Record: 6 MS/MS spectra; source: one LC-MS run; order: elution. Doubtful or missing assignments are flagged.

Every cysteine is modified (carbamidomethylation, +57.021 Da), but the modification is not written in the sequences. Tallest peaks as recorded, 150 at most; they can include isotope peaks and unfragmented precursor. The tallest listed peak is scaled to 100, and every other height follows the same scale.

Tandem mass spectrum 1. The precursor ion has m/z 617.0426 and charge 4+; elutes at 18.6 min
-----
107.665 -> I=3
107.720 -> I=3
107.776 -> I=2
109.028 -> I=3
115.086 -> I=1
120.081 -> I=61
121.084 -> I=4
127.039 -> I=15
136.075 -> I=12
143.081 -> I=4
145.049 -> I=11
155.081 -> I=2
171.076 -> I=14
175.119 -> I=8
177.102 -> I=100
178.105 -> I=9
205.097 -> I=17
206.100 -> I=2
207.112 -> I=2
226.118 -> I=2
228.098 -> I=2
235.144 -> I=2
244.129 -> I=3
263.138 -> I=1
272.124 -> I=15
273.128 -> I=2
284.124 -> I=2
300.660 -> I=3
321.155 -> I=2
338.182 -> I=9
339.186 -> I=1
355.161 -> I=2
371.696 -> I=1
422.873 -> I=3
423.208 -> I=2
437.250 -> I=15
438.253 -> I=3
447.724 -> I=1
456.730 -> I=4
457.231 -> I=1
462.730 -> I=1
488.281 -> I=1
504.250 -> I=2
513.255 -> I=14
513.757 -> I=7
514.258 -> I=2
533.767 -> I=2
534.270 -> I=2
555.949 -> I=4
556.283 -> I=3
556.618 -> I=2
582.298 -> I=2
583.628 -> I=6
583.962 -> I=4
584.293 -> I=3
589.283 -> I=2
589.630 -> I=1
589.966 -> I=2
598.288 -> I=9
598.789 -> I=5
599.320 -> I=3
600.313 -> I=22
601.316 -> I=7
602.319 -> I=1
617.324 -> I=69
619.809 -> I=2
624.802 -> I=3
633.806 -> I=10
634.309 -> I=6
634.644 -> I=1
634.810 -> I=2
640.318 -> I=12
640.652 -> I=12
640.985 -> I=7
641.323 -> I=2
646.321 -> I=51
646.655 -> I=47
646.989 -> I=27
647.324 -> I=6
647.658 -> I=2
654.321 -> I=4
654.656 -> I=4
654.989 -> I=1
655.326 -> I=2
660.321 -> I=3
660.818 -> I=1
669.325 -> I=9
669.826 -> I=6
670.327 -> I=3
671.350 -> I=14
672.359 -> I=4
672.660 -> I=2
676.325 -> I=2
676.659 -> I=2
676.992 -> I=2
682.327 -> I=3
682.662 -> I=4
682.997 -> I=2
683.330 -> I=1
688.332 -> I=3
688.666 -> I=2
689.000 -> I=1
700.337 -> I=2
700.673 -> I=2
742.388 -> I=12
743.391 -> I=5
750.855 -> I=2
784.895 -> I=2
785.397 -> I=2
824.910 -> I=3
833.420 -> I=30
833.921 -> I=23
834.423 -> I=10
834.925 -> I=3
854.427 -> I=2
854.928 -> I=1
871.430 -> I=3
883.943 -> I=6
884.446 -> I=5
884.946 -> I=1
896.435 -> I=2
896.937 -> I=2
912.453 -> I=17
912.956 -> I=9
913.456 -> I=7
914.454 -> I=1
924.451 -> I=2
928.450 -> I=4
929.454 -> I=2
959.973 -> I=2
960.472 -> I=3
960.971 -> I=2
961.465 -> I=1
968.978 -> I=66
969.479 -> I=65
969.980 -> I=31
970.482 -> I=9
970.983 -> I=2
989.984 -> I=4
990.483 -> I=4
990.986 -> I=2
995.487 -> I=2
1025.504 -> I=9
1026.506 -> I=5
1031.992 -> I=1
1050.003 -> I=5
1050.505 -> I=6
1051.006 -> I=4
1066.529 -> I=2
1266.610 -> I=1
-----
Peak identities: no assignments
Best candidate: unidentified
Precursor neutral mass: 2464.141 Da

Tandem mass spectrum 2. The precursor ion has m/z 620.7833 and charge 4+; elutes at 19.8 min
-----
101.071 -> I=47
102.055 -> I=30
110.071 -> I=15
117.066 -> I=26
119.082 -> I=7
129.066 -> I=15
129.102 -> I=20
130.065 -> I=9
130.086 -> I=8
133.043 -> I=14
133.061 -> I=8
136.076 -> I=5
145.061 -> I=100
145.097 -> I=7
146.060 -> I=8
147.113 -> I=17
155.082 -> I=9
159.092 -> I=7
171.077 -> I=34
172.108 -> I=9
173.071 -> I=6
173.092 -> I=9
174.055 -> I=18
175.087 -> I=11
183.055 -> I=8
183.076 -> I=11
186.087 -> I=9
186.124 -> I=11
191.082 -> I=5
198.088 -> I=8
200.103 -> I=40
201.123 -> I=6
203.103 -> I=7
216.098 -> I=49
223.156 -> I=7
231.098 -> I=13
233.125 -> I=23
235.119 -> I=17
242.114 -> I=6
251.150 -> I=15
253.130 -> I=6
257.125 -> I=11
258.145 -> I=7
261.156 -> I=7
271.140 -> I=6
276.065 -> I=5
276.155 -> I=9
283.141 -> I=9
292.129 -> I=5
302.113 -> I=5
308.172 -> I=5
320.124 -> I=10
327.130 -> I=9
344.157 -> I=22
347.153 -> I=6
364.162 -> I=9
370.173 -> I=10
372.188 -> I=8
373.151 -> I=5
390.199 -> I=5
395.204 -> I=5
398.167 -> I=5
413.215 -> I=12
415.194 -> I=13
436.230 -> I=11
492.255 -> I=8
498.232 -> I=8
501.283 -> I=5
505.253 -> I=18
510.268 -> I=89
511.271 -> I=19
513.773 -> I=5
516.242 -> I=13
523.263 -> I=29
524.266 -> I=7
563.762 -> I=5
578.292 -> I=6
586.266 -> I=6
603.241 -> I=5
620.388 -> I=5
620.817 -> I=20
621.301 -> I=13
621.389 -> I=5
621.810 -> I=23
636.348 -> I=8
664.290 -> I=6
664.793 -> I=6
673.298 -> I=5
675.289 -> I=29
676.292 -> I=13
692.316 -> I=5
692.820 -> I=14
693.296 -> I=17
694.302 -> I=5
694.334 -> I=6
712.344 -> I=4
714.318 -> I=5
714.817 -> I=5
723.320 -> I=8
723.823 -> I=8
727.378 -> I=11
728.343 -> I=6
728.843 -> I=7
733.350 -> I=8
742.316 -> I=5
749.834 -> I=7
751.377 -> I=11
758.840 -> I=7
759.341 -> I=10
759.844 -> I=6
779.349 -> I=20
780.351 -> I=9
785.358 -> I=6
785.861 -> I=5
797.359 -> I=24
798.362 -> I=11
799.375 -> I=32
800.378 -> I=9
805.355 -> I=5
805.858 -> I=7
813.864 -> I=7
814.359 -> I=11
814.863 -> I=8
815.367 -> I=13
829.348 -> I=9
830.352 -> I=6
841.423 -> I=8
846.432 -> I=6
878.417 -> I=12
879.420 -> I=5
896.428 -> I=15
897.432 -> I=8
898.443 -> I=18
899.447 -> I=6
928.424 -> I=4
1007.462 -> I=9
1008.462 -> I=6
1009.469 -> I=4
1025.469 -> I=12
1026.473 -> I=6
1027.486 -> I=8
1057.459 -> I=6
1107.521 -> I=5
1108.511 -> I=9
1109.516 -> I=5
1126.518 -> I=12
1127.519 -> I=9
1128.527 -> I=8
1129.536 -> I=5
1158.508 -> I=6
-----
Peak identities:
y1 +K: 147.113
y2 +N: 261.156
y3 +E: 390.199
y8++: 586.266
y10++ +NV: 692.820
y11++ +A: 728.343
y12++ +N: 785.358
b2 +HL: 251.150
b3 +G: 308.172
b4 +Q: 436.230
b5 +S: 523.263
b6 +L: 636.348
b7 +D: 751.377
y1-H2O: 129.102
y1-NH3: 130.086
y3-H2O: 372.188
y5-H2O++: 344.157
y8-CH4SO: 1107.521
b5-H2O: 505.253
b5-H2O++: 253.130
b16-NH3++: 928.424
b19-H2O++: 1158.508
a2: 223.156
imm. Q: 101.071
imm. E: 102.055
imm. H: 110.071
imm. C(cam): 133.043
imm. Y: 136.076
imm. W: 159.092
b5 13C: 524.266
y11++ 13C: 728.843
y12++ 13C: 785.861
Best candidate: HLGQSLDCNANVYM[Oxidation]RPW[Dioxidation]ENK
Posterior probability: 0.80
Close rivals: none of these (0.20)
Precursor neutral mass: 2479.104 Da

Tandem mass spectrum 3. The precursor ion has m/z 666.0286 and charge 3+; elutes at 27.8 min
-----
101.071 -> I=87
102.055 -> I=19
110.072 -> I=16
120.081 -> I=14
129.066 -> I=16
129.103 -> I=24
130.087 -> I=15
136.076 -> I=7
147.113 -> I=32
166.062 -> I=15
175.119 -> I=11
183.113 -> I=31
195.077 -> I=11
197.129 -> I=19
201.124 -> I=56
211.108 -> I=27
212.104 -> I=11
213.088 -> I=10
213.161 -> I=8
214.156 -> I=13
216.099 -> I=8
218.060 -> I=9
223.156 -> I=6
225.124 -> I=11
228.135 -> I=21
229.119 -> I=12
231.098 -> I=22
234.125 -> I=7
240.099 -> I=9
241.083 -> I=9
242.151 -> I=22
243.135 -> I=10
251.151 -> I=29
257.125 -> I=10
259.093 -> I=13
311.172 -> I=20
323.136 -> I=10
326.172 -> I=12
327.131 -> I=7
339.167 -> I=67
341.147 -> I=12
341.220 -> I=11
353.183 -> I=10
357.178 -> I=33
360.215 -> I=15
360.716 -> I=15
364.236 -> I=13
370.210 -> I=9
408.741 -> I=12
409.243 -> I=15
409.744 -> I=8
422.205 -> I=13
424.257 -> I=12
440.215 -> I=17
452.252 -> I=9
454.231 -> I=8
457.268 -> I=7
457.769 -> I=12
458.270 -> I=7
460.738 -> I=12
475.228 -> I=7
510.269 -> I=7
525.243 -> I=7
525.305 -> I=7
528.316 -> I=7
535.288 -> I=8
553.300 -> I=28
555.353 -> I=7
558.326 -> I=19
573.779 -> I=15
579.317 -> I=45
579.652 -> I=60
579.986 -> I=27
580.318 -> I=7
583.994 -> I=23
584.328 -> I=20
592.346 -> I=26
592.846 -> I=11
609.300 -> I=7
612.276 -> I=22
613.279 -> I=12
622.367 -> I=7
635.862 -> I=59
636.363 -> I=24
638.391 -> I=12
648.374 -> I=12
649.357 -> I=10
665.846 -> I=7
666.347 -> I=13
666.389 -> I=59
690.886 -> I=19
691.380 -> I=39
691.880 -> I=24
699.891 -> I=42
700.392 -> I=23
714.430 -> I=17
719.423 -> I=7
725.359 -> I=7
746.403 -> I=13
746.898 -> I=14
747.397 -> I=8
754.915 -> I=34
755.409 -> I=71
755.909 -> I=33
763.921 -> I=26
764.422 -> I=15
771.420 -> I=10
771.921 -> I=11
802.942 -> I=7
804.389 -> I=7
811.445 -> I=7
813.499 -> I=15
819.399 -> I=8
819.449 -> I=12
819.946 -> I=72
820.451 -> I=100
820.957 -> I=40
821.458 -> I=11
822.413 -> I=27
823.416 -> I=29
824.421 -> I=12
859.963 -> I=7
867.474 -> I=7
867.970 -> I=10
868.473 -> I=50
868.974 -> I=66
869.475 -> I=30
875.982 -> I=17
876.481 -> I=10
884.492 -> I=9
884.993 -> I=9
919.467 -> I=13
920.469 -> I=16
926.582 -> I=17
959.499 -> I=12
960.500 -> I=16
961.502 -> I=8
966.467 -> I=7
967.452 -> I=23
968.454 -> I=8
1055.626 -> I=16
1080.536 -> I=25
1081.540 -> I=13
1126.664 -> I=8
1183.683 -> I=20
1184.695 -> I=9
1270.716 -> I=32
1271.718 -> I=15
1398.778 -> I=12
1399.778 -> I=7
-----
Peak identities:
y1 +K: 147.113
y7: 714.430
y8 +V: 813.499
y9 +L: 926.582
y10 +E: 1055.626
y10++: 528.316
y11 +A: 1126.664
y12 +G: 1183.683
y12++: 592.346
y13 +S: 1270.716
y13++: 635.862
y14 +Q: 1398.778
y14++: 699.891
y15++ +Q: 763.921
y16++ +L: 820.451
y17++ +Q: 884.492
b2 +EV: 229.119
b3 +Q: 357.178
y1-H2O: 129.103
y1-NH3: 130.087
y14-H2O++: 690.886
y14-NH3++: 691.380
y15-H2O++: 754.915
y15-NH3++: 755.409
y16-H2O++: 811.445
y17-NH3++: 875.982
b2-H2O: 211.108
b3-H2O: 339.167
b4-H2O: 452.252
a1: 102.055
a2: 201.124
int SGA: 216.099
int VQL: 341.220
imm. Q: 101.071
y12++ 13C: 592.846
y13++ 13C: 636.363
y14-NH3++ 13C: 691.880
y14++ 13C: 700.392
y15-NH3++ 13C: 755.909
y15++ 13C: 764.422
y16++ 13C: 820.957
y16++ 13C2: 821.458
y17-NH3++ 13C: 876.481
y17++ 13C: 884.993
y12 13C: 1184.695
y13 13C: 1271.718
y14 13C: 1399.778
Best candidate: EVQLQQSGAELVKPGAS[Formyl]VK
Posterior probability: 0.85
Close rivals: none of these (0.15)
PTMs: formylation on S17; Intensity explained: 43%; Precursor neutral mass: 1995.064 Da

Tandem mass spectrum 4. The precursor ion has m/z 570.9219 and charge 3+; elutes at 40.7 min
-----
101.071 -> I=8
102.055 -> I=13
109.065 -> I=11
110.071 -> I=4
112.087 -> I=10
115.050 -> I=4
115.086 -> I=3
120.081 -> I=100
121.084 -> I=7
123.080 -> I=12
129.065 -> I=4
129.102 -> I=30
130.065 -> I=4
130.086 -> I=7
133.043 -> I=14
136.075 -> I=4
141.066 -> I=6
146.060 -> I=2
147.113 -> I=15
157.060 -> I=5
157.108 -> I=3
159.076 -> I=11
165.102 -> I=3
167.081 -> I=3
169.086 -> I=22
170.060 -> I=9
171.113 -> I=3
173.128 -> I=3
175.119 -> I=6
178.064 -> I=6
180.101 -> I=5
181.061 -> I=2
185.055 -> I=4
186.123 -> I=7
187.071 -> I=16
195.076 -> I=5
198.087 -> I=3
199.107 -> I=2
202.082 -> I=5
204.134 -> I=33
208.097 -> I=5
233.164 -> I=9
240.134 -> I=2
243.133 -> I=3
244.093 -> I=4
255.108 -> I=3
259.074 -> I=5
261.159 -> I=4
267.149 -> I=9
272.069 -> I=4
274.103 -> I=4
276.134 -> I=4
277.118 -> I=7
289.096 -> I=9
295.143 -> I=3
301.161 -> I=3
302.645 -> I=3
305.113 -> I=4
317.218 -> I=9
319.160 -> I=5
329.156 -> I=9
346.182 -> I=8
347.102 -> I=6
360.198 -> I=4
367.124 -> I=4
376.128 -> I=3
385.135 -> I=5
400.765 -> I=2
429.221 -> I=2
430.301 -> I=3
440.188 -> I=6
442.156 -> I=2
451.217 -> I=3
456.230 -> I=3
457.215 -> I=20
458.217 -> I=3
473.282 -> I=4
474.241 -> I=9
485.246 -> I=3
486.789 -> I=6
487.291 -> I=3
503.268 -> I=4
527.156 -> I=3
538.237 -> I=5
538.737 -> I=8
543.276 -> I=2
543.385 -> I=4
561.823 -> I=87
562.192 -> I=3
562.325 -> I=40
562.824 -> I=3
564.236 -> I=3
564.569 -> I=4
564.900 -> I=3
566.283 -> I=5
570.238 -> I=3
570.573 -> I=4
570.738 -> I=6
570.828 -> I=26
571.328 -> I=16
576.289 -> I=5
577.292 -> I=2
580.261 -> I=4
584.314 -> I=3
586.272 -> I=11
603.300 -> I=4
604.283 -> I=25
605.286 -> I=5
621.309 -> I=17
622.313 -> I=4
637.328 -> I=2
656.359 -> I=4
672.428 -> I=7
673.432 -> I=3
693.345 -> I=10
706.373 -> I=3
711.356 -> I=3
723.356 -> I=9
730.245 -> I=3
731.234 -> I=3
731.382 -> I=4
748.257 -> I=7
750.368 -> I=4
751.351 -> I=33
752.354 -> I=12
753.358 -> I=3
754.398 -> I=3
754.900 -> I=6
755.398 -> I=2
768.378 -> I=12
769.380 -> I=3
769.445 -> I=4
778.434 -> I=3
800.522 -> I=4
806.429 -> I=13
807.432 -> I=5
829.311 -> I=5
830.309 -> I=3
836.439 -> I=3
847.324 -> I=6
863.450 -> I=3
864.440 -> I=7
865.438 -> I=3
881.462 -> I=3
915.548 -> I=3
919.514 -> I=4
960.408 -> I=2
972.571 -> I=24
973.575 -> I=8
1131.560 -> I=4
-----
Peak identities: no assignments
Best candidate: no confident match
Precursor neutral mass: 1709.744 Da

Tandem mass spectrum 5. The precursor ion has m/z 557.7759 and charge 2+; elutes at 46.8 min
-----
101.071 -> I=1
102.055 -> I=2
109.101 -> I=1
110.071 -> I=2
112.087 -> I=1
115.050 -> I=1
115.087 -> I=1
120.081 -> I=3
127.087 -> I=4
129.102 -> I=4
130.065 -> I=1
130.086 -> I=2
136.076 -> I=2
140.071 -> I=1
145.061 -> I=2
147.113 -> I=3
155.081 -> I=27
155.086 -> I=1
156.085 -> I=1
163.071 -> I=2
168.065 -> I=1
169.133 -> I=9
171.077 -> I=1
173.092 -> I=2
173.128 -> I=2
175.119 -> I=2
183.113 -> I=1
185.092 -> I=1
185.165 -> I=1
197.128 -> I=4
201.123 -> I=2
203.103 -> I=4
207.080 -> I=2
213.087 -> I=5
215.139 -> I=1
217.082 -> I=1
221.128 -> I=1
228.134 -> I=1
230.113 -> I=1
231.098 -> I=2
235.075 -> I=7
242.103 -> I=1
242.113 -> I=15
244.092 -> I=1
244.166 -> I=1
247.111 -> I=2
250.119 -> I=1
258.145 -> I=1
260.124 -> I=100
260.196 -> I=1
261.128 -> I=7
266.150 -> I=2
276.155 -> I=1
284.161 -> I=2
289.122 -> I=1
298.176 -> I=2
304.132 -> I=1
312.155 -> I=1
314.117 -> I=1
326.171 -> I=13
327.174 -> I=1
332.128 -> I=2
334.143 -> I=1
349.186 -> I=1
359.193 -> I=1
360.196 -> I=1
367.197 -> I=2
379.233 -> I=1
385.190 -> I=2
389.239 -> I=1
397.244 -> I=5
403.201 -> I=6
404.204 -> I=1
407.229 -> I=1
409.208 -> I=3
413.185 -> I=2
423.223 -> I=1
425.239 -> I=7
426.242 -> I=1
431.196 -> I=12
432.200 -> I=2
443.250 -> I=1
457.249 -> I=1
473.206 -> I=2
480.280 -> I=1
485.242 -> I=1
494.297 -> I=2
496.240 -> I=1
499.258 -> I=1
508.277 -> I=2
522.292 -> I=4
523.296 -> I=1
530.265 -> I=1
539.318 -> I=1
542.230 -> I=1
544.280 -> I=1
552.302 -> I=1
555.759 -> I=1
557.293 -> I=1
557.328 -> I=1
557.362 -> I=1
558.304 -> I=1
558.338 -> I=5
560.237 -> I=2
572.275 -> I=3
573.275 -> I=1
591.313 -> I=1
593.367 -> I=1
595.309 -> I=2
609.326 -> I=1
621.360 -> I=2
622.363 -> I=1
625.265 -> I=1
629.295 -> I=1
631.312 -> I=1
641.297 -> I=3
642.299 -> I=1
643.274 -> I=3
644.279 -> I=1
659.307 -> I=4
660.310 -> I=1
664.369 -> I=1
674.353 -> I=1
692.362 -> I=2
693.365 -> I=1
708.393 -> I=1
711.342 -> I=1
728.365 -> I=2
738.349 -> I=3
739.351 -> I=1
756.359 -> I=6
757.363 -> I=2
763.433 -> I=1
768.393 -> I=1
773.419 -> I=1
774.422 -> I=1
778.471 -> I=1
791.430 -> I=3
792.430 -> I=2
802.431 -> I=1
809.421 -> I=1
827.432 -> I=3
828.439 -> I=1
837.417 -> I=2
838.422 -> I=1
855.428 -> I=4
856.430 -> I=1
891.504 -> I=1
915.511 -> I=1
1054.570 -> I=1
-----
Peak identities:
y2 +GS: 163.071
y3 +P: 260.124
y4 +V: 359.193
b2 +M[Oxidation]S: 235.075
b3 +P: 332.128
b4 +V: 431.196
b6 +PD: 643.274
b7 +L: 756.359
b8 +V: 855.428
y2-H2O: 145.061
y3-H2O: 242.113
b2-CH4SO: 171.077
b3-H2O: 314.117
b4-CH4SO: 367.197
b4-H2O: 413.185
b6-H2O: 625.265
b7-CH4SO: 692.362
b7-H2O: 738.349
b8-CH4SO: 791.430
b8-H2O: 837.417
a2: 207.080
a3: 304.132
a4: 403.201
a7: 728.365
a8: 827.432
int PG-CO: 127.087
int PG: 155.081
int PV-CO: 169.133
int SP: 185.092
int PV: 197.128
int PD: 213.087
int SPV-H2O: 266.150
int SPV: 284.161
int VPD: 312.155
int PDL: 326.171
int PVPD: 409.208
int VPDL: 425.239
int PVPDL: 522.292
int PVPDLV: 621.360
int PG 13C: 156.085
y3 13C: 261.128
int PDL 13C: 327.174
a4 13C: 404.204
int VPDL 13C: 426.242
b4 13C: 432.200
int PVPDL 13C: 523.296
int PVPDLV 13C: 622.363
b6 13C: 644.279
b7-CH4SO 13C: 693.365
b7-H2O 13C: 739.351
b7 13C: 757.363
b8-CH4SO 13C: 792.430
a8 13C: 828.439
b8-H2O 13C: 838.422
b8 13C: 856.430
Best candidate: M[Oxidation]SPVPDLVPGS
Posterior probability: 0.99
PTMs: oxidation on M1; Intensity explained: 71%; Precursor neutral mass: 1113.537 Da

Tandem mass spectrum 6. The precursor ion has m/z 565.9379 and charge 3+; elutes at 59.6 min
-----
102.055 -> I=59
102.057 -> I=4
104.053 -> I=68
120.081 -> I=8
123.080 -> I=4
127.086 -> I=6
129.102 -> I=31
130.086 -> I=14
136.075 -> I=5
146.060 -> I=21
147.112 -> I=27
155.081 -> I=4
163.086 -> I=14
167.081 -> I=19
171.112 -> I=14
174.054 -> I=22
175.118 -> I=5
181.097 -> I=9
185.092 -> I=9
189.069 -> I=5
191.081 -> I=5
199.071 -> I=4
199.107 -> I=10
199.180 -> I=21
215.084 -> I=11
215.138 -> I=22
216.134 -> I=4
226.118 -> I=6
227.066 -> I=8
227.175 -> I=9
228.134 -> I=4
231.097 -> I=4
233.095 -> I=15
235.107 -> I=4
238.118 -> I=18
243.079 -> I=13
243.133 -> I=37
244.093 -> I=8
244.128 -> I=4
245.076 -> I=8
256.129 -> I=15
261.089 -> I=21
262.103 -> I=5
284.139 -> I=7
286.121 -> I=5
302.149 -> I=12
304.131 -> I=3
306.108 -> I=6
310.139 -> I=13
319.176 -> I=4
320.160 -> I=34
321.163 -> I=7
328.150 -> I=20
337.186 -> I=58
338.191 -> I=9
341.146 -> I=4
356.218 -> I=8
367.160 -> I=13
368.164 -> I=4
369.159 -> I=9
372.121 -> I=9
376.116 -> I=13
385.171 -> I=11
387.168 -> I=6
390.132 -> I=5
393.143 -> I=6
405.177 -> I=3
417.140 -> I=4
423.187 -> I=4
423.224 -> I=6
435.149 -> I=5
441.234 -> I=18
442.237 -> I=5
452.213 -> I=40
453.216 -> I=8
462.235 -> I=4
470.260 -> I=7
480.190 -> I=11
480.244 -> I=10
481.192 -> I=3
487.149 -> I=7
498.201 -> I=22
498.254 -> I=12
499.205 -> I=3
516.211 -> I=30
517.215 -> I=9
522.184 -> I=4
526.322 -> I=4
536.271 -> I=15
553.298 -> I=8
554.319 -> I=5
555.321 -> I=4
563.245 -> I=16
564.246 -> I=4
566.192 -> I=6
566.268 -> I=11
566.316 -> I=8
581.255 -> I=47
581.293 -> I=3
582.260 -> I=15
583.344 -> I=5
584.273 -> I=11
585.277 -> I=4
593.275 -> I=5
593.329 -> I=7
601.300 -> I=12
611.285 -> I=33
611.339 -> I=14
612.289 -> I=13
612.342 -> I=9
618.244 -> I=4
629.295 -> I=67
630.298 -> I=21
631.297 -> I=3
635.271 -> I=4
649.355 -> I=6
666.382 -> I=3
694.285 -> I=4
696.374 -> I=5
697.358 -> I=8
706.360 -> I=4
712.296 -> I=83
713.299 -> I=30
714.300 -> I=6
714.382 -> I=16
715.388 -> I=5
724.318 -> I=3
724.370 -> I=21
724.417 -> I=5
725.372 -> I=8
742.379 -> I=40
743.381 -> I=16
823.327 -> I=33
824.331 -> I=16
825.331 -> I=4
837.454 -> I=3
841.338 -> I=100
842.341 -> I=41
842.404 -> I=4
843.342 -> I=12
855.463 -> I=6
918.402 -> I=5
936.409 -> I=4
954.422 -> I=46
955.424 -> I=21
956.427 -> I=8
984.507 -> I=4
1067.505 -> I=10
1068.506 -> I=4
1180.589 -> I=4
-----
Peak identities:
y1 +K: 147.112
y2 +W[Trp->Kynurenin]: 337.186
y3 +D: 452.213
y4 +E: 581.255
y5 +M: 712.296
y6 +E: 841.338
y7 +I: 954.422
y8 +L: 1067.505
y9 +L: 1180.589
b2 +MG: 189.069
b3 +P: 286.121
b4 +T: 387.168
b5 +E: 516.211
b6 +L: 629.295
b7 +L: 742.379
b8 +I: 855.463
b9 +E: 984.507
y1-H2O: 129.102
y1-NH3: 130.086
y2-H2O: 319.176
y2-NH3: 320.160
y4-H2O: 563.245
y5-H2O: 694.285
y6-H2O: 823.327
y7-H2O: 936.409
b4-H2O: 369.159
b5-H2O: 498.201
b6-H2O: 611.285
b7-H2O: 724.370
b8-H2O: 837.454
a6: 601.300
a7: 714.382
int GP-CO: 127.086
int GP: 155.081
int PT-CO: 171.112
int PT-H2O: 181.097
int PT: 199.107
int LL-CO: 199.180
int EL-CO: 215.138
int ED-H2O: 227.066
int LL: 227.175
int TE: 231.097
int EM-CO: 233.095
int GPT-H2O: 238.118
int EM-H2O: 243.079
int EL: 243.133
int ED: 245.076
int GPT: 256.129
int EM: 261.089
int DW[Trp->Kynurenin]: 306.108
int PTE-H2O: 310.139
int PTE: 328.150
int ELL: 356.218
int EME-H2O: 372.121
int MED: 376.116
int GPTE: 385.171
int EME: 390.132
int EDW[Trp->Kynurenin]-H2O: 417.140
int EDW[Trp->Kynurenin]: 435.149
int PTEL: 441.234
int PTELL: 554.319
int MEDW[Trp->Kynurenin]: 566.192
imm. E: 102.055
imm. M: 104.053
y2-NH3 13C: 321.163
y2 13C: 338.191
int PTEL 13C: 442.237
y3 13C: 453.216
b5-H2O 13C: 499.205
b5 13C: 517.215
y4-H2O 13C: 564.246
y4 13C: 582.260
b6-H2O 13C: 612.289
b6 13C: 630.298
b6 13C2: 631.297
y5 13C: 713.299
y5 13C2: 714.300
a7 13C: 715.388
b7-H2O 13C: 725.372
b7 13C: 743.381
y6-H2O 13C: 824.331
y6-H2O 13C2: 825.331
y6 13C: 842.341
y6 13C2: 843.342
y7 13C: 955.424
y7 13C2: 956.427
y8 13C: 1068.506
Best candidate: MGPTELLIEMEDW[Trp->Kynurenin]K
Posterior probability: 0.90
PTMs: oxidation to kynurenine on W13; Intensity explained: 78%; Precursor neutral mass: 1694.792 Da

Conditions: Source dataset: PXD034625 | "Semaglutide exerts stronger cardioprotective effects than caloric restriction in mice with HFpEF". The sample was sourced from Mus musculus. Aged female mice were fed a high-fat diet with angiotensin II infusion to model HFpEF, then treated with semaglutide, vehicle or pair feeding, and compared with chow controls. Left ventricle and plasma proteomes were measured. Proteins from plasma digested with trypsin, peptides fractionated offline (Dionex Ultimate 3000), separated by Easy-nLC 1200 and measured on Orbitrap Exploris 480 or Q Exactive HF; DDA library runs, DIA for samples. Experimental condition: material: blood plasma. Protease for the digest: trypsin. The fragmentation method was HCD.